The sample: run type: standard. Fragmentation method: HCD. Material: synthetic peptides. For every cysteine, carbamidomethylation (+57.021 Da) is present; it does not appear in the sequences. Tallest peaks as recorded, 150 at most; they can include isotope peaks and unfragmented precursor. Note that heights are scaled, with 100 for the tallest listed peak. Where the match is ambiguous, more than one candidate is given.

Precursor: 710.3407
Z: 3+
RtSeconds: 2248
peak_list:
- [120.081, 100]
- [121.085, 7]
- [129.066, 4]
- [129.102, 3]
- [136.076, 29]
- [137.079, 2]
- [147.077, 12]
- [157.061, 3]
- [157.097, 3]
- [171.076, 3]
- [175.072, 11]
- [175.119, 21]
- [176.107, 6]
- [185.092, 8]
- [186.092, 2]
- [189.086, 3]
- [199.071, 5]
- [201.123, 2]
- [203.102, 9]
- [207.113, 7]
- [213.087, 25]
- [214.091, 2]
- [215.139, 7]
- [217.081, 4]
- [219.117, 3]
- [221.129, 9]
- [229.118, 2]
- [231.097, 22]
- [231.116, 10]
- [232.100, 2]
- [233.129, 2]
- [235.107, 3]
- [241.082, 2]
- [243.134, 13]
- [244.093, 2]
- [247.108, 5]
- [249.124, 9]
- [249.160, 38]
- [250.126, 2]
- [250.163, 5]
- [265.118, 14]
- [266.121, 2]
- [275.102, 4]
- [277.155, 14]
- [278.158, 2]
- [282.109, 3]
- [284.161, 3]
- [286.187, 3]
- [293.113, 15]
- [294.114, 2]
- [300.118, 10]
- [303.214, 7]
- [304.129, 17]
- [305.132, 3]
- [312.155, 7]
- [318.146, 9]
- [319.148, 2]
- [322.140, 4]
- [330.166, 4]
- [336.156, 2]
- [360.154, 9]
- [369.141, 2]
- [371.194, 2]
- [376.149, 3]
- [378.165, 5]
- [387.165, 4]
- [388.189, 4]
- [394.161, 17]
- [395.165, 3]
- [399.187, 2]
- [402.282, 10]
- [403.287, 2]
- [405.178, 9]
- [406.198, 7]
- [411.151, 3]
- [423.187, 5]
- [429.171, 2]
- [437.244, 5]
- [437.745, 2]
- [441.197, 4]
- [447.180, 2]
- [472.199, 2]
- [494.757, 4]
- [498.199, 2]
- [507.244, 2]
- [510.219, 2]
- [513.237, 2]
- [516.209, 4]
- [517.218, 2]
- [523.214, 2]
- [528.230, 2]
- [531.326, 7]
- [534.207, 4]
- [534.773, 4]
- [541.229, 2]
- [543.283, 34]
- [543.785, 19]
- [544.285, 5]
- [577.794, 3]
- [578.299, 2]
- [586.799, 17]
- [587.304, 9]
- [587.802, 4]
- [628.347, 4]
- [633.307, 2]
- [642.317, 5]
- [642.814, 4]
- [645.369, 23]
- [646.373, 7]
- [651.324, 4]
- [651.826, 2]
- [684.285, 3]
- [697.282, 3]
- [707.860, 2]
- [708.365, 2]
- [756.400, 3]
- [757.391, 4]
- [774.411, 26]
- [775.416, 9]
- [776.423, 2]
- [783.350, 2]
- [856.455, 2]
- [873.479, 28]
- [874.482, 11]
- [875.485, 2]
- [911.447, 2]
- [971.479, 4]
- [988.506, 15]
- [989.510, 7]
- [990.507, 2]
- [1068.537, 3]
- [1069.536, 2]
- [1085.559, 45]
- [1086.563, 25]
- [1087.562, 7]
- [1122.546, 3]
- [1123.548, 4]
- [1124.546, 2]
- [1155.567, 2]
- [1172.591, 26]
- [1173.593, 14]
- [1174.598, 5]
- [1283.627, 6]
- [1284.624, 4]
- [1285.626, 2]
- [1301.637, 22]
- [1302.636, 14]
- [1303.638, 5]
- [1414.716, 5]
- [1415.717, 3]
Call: SSFTEYIESPDVENEVKR [very high]
Modifications: none
Formula: C92H141N23O35
Mass error: +2.0 ppm
Share of listed intensity explained: 92%
Backbone bonds with an ion: 15 of 17
Precursor neutral mass: 2128.000 Da
Order taken from the database: E5-Y6
Fragment annotation: 175.119 (y(1)+), 303.214 (y(2)+), 402.282 (y(3)+), 531.326 (y(4)+), 645.369 (y(5)+), 774.411 (y(6)+), 873.479 (y(7)+), 437.244 (y(7)++), 988.506 (y(8)+), 494.757 (y(8)++), 1085.559 (y(9)+), 543.283 (y(9)++), 1172.591 (y(10)+), 586.799 (y(10)++), 1301.637 (y(11)+), 651.324 (y(11)++), 1414.716 (y(12)+), 707.860 (y(12)++), 175.072 (b(2)+), 322.140 (b(3)+), 423.187 (b(4)+), 286.187 (y(2)-NH3+), 628.347 (y(5)-NH3+), 756.400 (y(6)-H2O+), 757.391 (y(6)-NH3+), 856.455 (y(7)-NH3+), 971.479 (y(8)-NH3+), 1068.537 (y(9)-NH3+), 534.773 (y(9)-NH3++), 1155.567 (y(10)-NH3+), 577.794 (y(10)-H2O++), 1283.627 (y(11)-H2O+), 642.317 (y(11)-H2O++), 157.061 (b(2)-H2O+), 304.129 (b(3)-H2O+), 405.178 (b(4)-H2O+), 697.282 (b(6)-H2O+), 147.077 (a(2)+), 157.097 (int(SP-CO)), 185.092 (int(SP)), 189.086 (int(ES-CO)), 199.071 (int(ES-H2O)), 201.123 (int(VE-CO)), 203.102 (int(TE-CO)), 207.113 (int(SF-CO)), 213.087 (int(PD)), 215.139 (int(IE-CO)), 217.081 (int(ES)), 221.129 (int(FT-CO)), 229.118 (int(VE)), 231.097 (int(TE)), 235.107 (int(SF)), 243.134 (int(IE)), 244.093 (int(EN)), 249.124 (int(FT)), 249.160 (int(YI-CO)), 265.118 (int(EY-CO)), 275.102 (int(EY-H2O)), 277.155 (int(YI)), 282.109 (int(SPD-H2O)), 293.113 (int(EY)), 300.118 (int(SPD)), 312.155 (int(PDV)), 318.146 (int(SFT-H2O)), 330.166 (int(IES)), 336.156 (int(SFT)), 360.154 (int(FTE-H2O)), 376.149 (int(TEY-H2O)), 378.165 (int(FTE)), 388.189 (int(EYI-H2O)), 394.161 (int(TEY)), 399.187 (int(SPDV)), 406.198 (int(EYI)), 441.197 (int(PDVE)), 507.244 (int(TEYI)), 541.229 (int(FTEY)), 684.285 (int(PDVENE)), 120.081 (imm F), 136.076 (imm Y), 121.085 (imm F M+1), 137.079 (imm Y M+1), 214.091 (int(PD) M+1), 232.100 (int(TE) M+1), 250.126 (int(FT) M+1), 250.163 (int(YI-CO) M+1), 266.121 (int(EY-CO) M+1), 278.158 (int(YI) M+1), 294.114 (int(EY) M+1), 305.132 (b(3)-H2O+ M+1), 319.148 (int(SFT-H2O) M+1), 395.165 (int(TEY) M+1), 403.287 (y(3)+ M+1), 437.745 (y(7)++ M+1), 543.785 (y(9)++ M+1), 544.285 (y(9)++ M+2), 578.299 (y(10)-H2O++ M+1), 587.304 (y(10)++ M+1), 587.802 (y(10)++ M+2), 642.814 (y(11)-H2O++ M+1), 646.373 (y(5)+ M+1), 651.826 (y(11)++ M+1), 708.365 (y(12)++ M+1), 775.416 (y(6)+ M+1), 776.423 (y(6)+ M+2), 874.482 (y(7)+ M+1), 875.485 (y(7)+ M+2), 989.510 (y(8)+ M+1), 990.507 (y(8)+ M+2), 1069.536 (y(9)-NH3+ M+1), 1086.563 (y(9)+ M+1), 1087.562 (y(9)+ M+2), 1173.593 (y(10)+ M+1), 1174.598 (y(10)+ M+2), 1284.624 (y(11)-H2O+ M+1), 1285.626 (y(11)-H2O+ M+2), 1302.636 (y(11)+ M+1), 1303.638 (y(11)+ M+2), 1415.717 (y(12)+ M+1)